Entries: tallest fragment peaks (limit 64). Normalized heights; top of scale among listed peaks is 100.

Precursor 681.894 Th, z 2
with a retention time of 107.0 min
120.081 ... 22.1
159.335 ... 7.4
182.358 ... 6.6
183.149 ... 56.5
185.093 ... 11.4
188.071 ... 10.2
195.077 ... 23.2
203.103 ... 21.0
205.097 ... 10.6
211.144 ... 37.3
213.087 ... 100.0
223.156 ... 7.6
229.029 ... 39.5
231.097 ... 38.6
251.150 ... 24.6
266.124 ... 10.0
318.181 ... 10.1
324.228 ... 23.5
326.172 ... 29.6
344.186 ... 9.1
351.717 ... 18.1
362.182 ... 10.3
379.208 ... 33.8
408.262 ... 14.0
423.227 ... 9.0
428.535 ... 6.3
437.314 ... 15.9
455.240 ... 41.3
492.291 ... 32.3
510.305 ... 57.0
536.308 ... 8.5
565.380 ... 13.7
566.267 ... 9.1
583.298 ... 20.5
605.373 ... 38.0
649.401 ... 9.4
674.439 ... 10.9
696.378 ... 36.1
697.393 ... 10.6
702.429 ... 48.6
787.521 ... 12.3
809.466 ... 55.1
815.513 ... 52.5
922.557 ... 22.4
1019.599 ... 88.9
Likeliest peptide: ETLPLLLQHLW
Chance of being right: 0.99
Not ruled out: none found
Modifications: none
Calculated monoisotopic mass: 1361.7707 Da
Bonds covered: 9 of 10
Source protein: MMS19 nucleotide excision repair protein homolog (MMS19, Q96T76)
Organism: Homo sapiens
Precursor neutral mass: 1361.773 Da
Residues whose order the peaks leave open: E1-T2
Fragment annotation: 183.149 -> int LP-CO; 203.103 -> a2; 205.097 -> y1; 211.144 -> int LP; 213.087 -> b2-H2O; 223.156 -> int HL-CO; 231.097 -> b2; 251.150 -> int HL; 266.124 -> int QH; 318.181 -> y2; 324.228 -> int LPL; 326.172 -> b3-H2O; 379.208 -> int LQH; 423.227 -> b4-H2O; 437.314 -> int LPLL; 455.240 -> y3; 492.291 -> int LLQH; 510.305 -> y8++; 536.308 -> b5-H2O; 566.267 -> y4-NH3; 583.298 -> y4; 696.378 -> y5; 702.429 -> int PLLLQH; 809.466 -> y6; 922.557 -> y7; 1019.599 -> y8

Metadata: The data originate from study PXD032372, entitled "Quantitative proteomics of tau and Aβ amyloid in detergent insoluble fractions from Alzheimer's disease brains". Organism of origin: Homo sapiens. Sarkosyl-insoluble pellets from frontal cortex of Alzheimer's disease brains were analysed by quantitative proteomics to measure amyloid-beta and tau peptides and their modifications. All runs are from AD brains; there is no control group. Sample details: material: frontal cortex; clinical group: Alzheimer's disease. The digestion used trypsin. The instrument was Orbitrap Eclipse, and the fragmentation method was HCD.